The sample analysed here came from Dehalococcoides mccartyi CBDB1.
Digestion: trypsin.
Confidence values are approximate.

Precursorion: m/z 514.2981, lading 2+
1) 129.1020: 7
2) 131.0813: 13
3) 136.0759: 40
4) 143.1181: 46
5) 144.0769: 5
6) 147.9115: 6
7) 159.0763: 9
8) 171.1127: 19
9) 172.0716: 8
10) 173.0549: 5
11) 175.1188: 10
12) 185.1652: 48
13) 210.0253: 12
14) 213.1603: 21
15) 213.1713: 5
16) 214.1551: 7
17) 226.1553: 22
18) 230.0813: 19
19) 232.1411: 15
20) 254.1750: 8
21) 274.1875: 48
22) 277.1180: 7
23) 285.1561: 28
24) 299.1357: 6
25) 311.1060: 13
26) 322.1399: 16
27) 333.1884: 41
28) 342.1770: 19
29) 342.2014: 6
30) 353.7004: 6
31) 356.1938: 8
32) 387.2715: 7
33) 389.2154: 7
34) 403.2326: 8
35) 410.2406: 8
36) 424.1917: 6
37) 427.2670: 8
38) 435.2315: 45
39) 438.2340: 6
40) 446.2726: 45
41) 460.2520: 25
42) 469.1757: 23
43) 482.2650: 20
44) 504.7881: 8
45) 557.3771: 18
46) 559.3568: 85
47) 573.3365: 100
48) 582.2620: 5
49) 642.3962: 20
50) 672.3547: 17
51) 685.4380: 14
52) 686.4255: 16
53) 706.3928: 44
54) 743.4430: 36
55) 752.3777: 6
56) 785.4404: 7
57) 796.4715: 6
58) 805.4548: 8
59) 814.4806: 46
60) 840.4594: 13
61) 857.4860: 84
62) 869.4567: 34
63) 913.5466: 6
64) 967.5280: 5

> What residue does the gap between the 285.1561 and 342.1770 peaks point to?
A residue mass of 57.0215, that of glycine (G), matches the observed gap of 57.0209.

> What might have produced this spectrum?
AVNGIIADVR (99%)

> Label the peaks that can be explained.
{"573.3365": "y5", "857.4860": "y8", "274.1875": "y2", "143.1181": "a2", "743.4430": "y7", "285.1561": "b3", "460.2520": "y4", "171.1127": "b2", "342.1770": "b4", "686.4255": "y6", "840.4594": "y8-NH3", "175.1188": "y1", "389.2154": "y3", "438.2340": "b5-NH3"}
Likely interfering peptide: SAYM[Oxidation]LITGR, charge 2, m/z 514.27; its peaks: b2 159.0763, y2 232.1411, b3 322.1399, y3 333.1884, y4 446.2726, b4 469.1757, y5 559.3568, b5 582.2620, y6 706.3928, y7 869.4567